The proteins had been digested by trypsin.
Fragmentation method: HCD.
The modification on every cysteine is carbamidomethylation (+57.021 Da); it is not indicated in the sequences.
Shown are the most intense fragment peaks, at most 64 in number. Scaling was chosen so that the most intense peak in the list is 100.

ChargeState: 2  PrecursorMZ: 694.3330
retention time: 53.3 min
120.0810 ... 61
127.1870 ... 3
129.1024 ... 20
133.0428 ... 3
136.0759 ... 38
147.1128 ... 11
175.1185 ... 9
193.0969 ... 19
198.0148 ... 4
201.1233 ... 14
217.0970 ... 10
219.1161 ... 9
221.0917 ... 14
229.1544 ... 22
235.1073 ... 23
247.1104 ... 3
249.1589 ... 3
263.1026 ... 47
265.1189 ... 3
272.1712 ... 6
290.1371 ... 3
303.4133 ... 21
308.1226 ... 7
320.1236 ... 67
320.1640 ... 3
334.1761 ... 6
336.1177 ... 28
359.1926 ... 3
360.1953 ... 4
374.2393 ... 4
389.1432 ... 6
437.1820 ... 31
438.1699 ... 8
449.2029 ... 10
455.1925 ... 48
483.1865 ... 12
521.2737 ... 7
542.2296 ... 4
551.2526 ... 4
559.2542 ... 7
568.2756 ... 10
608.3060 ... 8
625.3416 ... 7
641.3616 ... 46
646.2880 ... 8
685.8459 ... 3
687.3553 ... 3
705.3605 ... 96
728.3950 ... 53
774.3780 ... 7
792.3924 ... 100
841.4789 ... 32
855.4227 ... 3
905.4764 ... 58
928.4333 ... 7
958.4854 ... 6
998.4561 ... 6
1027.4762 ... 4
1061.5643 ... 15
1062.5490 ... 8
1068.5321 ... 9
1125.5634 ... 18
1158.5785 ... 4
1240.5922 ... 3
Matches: {"FDGYLSPSM(ox)NLK": "very strong, 99%"}
Elemental formula: C62H94N14O20S; Monoisotopic mass: 1386.6490 Da; Precursor mass error: +1.8 ppm; Backbone bonds with an ion: 10 of 11; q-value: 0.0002; Neutral mass: 1386.651 Da; Residues the ladder does not order: N10-L11
Annotated peaks: 120.0810 -> immonium F, 129.1024 -> y1-H2O, 136.0759 -> immonium Y, 147.1128 -> y1, 193.0969 -> int. GY-CO, 201.1233 -> int. LS, 221.0917 -> int. GY, 235.1073 -> a2, 263.1026 -> b2, 320.1236 -> b3, 334.1761 -> int. GYL, 336.1177 -> int. DGY, 374.2393 -> y3, 449.2029 -> int. DGYL, 455.1925 -> a4, 483.1865 -> b4, 521.2737 -> y4, 559.2542 -> int. PSM(ox)NL, 608.3060 -> y5, 641.3616 -> y6-CH4SO, 687.3553 -> y6-H2O, 705.3605 -> y6, 728.3950 -> y7-CH4SO, 774.3780 -> y7-H2O, 792.3924 -> y7, 841.4789 -> y8-CH4SO, 905.4764 -> y8, 1061.5643 -> y10-CH4SO, 1068.5321 -> y9, 1125.5634 -> y10, 1240.5922 -> y11